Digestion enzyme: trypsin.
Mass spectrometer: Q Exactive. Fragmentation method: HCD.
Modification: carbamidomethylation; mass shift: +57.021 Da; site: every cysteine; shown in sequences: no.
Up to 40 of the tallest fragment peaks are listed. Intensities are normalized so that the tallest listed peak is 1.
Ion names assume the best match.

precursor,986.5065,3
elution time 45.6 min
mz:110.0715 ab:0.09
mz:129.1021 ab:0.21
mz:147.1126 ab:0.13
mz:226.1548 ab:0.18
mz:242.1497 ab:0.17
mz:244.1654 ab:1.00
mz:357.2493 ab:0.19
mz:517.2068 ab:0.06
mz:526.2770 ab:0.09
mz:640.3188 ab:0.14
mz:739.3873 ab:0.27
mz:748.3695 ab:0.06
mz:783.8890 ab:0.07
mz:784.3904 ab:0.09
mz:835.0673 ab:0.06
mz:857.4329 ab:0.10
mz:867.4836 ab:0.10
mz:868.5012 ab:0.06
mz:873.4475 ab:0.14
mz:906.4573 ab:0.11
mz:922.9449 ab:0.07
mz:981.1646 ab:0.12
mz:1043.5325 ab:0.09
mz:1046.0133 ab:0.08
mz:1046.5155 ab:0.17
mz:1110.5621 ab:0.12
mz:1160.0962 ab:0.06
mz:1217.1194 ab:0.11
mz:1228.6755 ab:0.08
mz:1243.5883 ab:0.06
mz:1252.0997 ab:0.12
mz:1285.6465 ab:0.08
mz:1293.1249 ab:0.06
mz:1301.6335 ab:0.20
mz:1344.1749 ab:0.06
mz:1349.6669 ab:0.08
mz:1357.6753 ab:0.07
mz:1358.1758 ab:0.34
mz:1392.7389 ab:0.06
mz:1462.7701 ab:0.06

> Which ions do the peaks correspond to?
110.07 [imm H], 129.10 [y1-H2O+], 147.11 [y1+], 226.15 [y2-H2O+], 242.15 [b2+], 244.17 [y2+], 357.25 [y3+], 517.21 [internal CQEV], 526.28 [b4+], 640.32 [b5+], 739.39 [b6+], 748.37 [b12++], 783.89 [b13++], 784.39 [b13++ isotope], 867.48 [b7+], 873.45 [y7+], 1046.01 [y17++], 1046.52 [y17++ isotope], 1228.68 [y10+], 1349.67 [b11-NH3+], 1357.68 [b22++], 1462.77 [y12+]

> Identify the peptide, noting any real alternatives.
LQFHNVKPECLEAYNKICQEVLPK
Chance of being right: 99%
Alternatives: none found

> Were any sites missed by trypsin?
1, after K16.

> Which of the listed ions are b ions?
b2, b4, b5, b6, b7, b12, b13 and b22.

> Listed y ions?
y1, y2, y3, y7, y10, y12 and y17.

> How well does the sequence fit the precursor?
Theoretical m/z = 986.5052, thus error = +1.3 ppm.